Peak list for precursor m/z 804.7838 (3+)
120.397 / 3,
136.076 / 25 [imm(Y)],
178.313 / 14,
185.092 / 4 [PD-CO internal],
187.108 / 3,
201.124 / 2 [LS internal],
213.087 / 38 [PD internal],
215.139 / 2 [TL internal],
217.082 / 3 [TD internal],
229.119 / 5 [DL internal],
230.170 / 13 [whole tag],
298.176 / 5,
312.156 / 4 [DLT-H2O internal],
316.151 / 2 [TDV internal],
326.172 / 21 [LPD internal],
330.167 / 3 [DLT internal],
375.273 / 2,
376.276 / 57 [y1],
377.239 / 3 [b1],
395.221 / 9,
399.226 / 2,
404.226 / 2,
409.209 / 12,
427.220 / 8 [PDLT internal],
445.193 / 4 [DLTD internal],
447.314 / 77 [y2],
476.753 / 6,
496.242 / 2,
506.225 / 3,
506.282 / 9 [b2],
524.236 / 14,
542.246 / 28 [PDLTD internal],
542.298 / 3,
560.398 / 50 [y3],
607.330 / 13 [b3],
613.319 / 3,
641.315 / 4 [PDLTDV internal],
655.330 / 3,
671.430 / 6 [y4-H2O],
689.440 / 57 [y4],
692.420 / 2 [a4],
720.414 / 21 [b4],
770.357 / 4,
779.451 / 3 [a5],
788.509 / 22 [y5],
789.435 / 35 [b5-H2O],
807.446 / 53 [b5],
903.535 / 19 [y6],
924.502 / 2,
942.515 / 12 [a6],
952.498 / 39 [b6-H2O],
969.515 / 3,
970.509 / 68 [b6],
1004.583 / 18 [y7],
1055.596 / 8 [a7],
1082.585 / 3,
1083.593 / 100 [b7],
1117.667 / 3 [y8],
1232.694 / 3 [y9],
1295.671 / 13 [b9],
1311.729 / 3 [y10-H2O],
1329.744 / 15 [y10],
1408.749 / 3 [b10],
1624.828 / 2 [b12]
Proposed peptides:
* (+229.16)-FETLSYLPDLTDVELAK(+229.16) (confidence 0.99)
Elemental formula: C106[13C]8H180N20[15N]2O34 | Monoisotopic mass: 2411.3241 Da | Precursor mass error: +2.2 ppm | Explained intensity: 90% | Bond coverage: 16 of 16 | Order not fixed by the main ion series: none

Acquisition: Sample organism: Arabidopsis thaliana. The sample: strain: Col-4; material: seedlings; genotype: wild type; medium: half-strength Murashige and Skoog, 1% sucrose, agar; fraction: 5. The digestion used trypsin. Fragmentation was carried out by HCD, with Orbitrap Fusion Lumos as the instrument.